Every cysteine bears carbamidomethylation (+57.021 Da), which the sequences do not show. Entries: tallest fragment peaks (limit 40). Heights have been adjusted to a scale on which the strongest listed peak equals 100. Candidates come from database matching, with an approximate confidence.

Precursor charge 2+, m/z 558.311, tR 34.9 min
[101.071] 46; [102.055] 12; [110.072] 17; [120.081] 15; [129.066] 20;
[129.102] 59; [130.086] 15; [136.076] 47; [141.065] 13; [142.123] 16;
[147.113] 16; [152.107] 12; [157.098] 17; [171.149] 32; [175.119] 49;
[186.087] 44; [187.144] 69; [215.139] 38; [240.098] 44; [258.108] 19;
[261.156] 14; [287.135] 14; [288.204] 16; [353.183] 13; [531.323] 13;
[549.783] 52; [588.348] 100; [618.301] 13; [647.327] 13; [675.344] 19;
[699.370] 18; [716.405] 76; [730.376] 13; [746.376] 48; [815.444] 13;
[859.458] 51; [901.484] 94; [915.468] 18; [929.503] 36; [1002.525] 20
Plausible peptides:
- LTGQQGSGVLR: 0.99
Modified residues: none
Elemental formula: C46H82N16O16
Share of listed intensity explained: 44%
Bonds covered: 7 of 10
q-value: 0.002
Order not shown by the fragments: G3-Q4, S7-V9
Fragment assignments: 175.119 [y1], 288.204 [y2], 531.323 [y5], 588.348 [y6], 716.405 [y7], 901.484 [y9], 1002.525 [y10], 215.139 [b2], 699.370 [y7-NH3], 187.144 [a2], 287.135 [int(TGQ)], 101.071 [imm. Q]

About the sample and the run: Protein cleavage by trypsin. Acquisition details: instrument Q Exactive HF, fragmentation HCD.